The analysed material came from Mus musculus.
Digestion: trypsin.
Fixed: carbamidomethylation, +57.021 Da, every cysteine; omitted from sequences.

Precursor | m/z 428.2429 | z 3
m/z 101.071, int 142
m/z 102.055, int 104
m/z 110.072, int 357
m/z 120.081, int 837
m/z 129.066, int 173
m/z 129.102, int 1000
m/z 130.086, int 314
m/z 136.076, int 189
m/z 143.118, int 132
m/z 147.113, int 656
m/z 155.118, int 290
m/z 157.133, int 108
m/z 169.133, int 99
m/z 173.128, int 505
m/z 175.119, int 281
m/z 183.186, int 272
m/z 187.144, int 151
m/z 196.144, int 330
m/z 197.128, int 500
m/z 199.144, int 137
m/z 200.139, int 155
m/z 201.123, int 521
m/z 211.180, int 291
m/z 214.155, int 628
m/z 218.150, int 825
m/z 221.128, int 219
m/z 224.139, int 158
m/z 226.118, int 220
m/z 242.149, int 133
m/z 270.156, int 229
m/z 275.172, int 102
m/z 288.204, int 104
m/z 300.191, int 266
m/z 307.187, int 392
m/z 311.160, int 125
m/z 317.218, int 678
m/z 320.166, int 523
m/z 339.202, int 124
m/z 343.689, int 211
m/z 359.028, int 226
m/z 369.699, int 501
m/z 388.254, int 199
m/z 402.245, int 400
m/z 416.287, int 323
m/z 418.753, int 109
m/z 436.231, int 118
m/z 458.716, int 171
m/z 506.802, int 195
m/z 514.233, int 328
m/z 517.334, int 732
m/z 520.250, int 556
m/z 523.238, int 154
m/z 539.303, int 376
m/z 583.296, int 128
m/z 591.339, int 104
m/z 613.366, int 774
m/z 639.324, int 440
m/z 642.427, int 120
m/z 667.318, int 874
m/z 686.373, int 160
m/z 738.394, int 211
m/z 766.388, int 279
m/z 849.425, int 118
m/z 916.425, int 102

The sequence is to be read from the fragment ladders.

For the precursor at m/z 428.2429 in charge state 3+, the neutral mass is 1281.707 Da.

Beginning at water plus a proton (19.018), read the y ions from the C-terminus:
y1 147.113: +128.095 = K
y2 218.150: +71.037 = A
y3 317.218: +99.068 = V
y4 416.287: +99.069 = V
y5 517.334: +101.047 = T
Delta (MH+ - last y): 765.38 = a gap, left open

The b-ion series, read from the N-terminus, with a start of 1.007 (one proton):
b? 520.250: +519.243 = a gap, left open
b? 667.318: +147.068 = F
b? 766.388: +99.070 = V

These steps get as far as <gap 519.243>FVTVVAK, leaving the gaps open.

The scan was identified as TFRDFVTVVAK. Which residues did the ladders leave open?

The gap of 519.243 is TFRD, calculated 519.244.
Its calculated mass is 1281.708 Da, and the precursor gives 1281.707.

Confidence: near certain
Fragment ions: 120.081 -> F immonium; 129.102 -> y1-H2O; 130.086 -> y1-NH3; 147.113 -> y1; 200.139 -> y2-H2O; 201.123 -> y2-NH3; 218.150 -> y2; 221.128 -> a2; 300.191 -> y3-NH3; 317.218 -> y3; 416.287 -> y4; 517.334 -> y5; 520.250 -> b4; 591.339 -> y10 2+; 639.324 -> a5; 667.318 -> b5; 738.394 -> a6; 766.388 -> b6; 849.425 -> b7-H2O